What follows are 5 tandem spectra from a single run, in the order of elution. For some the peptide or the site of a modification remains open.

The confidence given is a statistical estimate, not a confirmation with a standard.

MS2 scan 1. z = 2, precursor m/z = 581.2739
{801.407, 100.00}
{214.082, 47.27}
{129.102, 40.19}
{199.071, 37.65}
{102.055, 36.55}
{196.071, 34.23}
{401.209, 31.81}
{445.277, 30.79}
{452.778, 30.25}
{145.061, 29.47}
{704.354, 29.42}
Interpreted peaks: 102.055 immonium E, 129.102 y1-H2O, 145.061 b2, 214.082 b3-H2O, 401.209 y8++, 445.277 y4, 704.354 y7, 801.407 y8
Best match: GSSEPGSDGLQK [0.90]
Error: +2.0 ppm

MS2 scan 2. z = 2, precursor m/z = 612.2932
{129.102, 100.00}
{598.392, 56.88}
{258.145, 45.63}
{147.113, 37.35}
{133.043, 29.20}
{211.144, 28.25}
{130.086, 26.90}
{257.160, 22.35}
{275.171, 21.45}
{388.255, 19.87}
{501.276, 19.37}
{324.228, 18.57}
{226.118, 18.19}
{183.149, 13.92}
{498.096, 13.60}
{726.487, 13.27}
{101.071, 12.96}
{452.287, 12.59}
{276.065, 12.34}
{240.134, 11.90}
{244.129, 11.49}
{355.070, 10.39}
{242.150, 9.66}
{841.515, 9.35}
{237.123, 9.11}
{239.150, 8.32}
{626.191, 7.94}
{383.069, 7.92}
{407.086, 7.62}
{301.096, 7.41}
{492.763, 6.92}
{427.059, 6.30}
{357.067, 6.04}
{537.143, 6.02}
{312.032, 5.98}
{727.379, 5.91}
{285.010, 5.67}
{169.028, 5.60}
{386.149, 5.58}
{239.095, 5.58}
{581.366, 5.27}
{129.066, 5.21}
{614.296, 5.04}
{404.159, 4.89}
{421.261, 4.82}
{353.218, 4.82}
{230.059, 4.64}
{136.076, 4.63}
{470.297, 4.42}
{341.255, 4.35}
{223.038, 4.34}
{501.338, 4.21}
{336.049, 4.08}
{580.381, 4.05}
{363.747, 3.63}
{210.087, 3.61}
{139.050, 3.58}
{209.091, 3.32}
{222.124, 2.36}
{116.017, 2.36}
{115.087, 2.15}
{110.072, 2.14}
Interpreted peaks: 101.071 immonium Q, 129.102 y1-H2O, 130.086 y1-NH3, 133.043 immonium C(cam), 147.113 y1, 183.149 int. PL-CO, 211.144 int. PL, 223.038 b2, 242.150 int. LQ, 244.129 int. DK, 257.160 y2-H2O, 258.145 y2-NH3, 275.171 y2, 276.065 int. C(+57.02)D, 312.032 int. C(+47.98)C(+57.02), 324.228 int. PLL, 355.070 a3, 363.747 y6++, 383.069 b3, 388.255 y3, 404.159 int. C(+57.02)DK, 421.261 y7++, 427.059 int. C(+47.98)C(+57.02)D, 452.287 int. PLLQ, 492.763 y8-NH3++, 498.096 b4, 501.276 y8++, 501.338 y4, 581.366 y5-NH3, 598.392 y5, 626.191 b5, 726.487 y6, 841.515 y7
Best match: AC(+47.98)C(+57.02)DKPLLQK [0.90]
Error: +2.7 ppm
Protein match: Albumin (ALB, P35747)

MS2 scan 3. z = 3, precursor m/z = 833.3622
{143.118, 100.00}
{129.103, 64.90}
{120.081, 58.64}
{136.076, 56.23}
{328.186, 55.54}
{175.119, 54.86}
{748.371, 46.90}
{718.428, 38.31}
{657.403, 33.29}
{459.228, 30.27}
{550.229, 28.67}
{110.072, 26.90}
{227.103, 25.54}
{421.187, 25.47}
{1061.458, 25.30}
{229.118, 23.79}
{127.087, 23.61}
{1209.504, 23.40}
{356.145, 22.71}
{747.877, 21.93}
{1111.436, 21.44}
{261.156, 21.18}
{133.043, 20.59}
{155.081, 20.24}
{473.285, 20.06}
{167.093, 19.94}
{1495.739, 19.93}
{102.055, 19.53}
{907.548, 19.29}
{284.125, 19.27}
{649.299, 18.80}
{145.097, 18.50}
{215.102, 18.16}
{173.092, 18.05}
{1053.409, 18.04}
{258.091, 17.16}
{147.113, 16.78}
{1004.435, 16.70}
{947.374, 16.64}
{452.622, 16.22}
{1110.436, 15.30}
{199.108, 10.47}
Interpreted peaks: 102.055 immonium E, 110.072 immonium H, 120.081 immonium F, 129.103 y1-H2O, 133.043 immonium C(cam), 136.076 immonium Y, 145.097 a2, 147.113 y1, 155.081 b2-H2O, 173.092 b2, 261.156 y2, 284.125 int. GPE, 328.186 int. VLD, 356.145 int. PEE, 421.187 y3, 550.229 y4, 649.299 y5, 947.374 b8, 1004.435 y8, 1061.458 y9, 1110.436 b9, 1209.504 b10
Best match: ATFGC(+57.02)H(+57.02)DTYVLDGPEEVEC(+57.02)NK [0.55]; alternatively ATFGC(+57.02)HD(+57.02)TYVLDGPEEVEC(+57.02)NK [0.10]; alternatively another sequence or form [0.35]

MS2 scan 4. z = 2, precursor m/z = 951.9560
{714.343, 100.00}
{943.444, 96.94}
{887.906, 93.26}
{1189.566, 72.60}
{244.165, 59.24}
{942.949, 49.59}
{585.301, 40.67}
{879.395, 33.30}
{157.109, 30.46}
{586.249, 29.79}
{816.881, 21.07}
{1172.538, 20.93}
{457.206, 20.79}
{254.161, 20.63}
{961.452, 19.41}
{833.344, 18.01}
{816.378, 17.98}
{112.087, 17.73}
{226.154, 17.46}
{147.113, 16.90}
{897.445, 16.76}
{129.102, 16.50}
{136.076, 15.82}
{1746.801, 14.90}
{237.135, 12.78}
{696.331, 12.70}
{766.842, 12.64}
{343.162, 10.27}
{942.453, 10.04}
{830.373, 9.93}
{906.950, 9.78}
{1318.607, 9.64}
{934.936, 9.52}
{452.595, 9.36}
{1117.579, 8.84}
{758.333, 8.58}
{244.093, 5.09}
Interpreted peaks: nothing assigned
Best match: no reliable match

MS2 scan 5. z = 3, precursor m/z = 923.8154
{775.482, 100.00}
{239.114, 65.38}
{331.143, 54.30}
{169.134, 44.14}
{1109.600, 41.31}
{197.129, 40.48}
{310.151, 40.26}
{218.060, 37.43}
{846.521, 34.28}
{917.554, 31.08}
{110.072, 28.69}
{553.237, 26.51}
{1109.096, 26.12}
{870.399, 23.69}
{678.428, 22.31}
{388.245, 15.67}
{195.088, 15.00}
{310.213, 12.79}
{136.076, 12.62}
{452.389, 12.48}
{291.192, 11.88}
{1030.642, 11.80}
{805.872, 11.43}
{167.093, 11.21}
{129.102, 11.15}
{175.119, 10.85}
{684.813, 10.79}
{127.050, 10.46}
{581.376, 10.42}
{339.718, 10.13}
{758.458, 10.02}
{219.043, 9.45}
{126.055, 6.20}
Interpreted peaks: 110.072 immonium H, 169.134 int. PV-CO, 175.119 y1, 197.129 int. PV, 239.114 b2, 291.192 y5++, 310.151 b3, 310.213 int. PVL, 339.718 y6++, 388.245 y7++, 553.237 b6, 581.376 y5, 678.428 y6, 758.458 y7-NH3, 775.482 y7, 805.872 b17++, 846.521 y8, 870.399 b18++, 917.554 y9, 1030.642 y10, 1109.096 y22++, 1109.600 y22++ isotope
Best match: THAAGDPSGPSAPVTIEELAAPPPPVLR with a sodium ion in place of a proton (+21.982 Da) (unlocalised) [0.40]; alternatively another sequence or form [0.60]

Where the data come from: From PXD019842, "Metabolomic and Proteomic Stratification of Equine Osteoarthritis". The sample is from Equus caballus. Conditions of this sample: material: synovial fluid; extract: native (no depletion). Enzymatic digestion was performed using trypsin. The mass spectrometer was Q Exactive.